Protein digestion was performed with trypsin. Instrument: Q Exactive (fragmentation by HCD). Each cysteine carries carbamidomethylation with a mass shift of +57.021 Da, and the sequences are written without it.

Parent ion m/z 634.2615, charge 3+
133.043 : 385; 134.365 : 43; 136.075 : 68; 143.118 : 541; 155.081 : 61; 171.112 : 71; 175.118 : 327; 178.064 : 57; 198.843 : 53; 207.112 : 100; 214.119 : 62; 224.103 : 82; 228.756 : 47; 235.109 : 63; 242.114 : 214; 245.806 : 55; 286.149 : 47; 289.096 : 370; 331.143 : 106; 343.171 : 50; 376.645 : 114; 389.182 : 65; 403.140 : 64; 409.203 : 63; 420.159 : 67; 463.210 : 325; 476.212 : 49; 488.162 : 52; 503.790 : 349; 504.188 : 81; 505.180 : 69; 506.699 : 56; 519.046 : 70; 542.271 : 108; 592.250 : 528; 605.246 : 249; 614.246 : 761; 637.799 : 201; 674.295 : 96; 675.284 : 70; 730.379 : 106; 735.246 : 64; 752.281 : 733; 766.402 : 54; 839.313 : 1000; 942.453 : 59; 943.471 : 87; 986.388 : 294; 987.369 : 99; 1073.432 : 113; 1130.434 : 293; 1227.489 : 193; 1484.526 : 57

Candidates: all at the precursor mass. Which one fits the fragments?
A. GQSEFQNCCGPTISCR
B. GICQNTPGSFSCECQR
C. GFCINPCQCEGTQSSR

GICQNTPGSFSCECQR, option B. Matched fragment ions of the b and y series: 1 for A, 14 for B and 2 for C.

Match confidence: confident
Interpreted peaks: [(133.043, "imm. C(cam)"), (143.118, "a2"), (155.081, "internal PG"), (171.112, "b2"), (175.118, "y1"), (207.112, "internal SF-CO"), (224.103, "internal PGS-H2O"), (235.109, "internal SF"), (242.114, "internal PGS"), (286.149, "y2-NH3"), (289.096, "internal CQ"), (331.143, "b3"), (376.645, "y5(2+)"), (389.182, "internal PGSF"), (403.140, "internal CQN"), (420.159, "y6(2+)"), (463.210, "y3"), (476.212, "internal PGSFS"), (504.188, "internal CQNT"), (592.250, "y4"), (605.246, "y10-H2O(2+)"), (614.246, "y10(2+)"), (674.295, "b6"), (735.246, "y5-NH3"), (752.281, "y5"), (839.313, "y6"), (986.388, "y7"), (1130.434, "y9"), (1227.489, "y10")]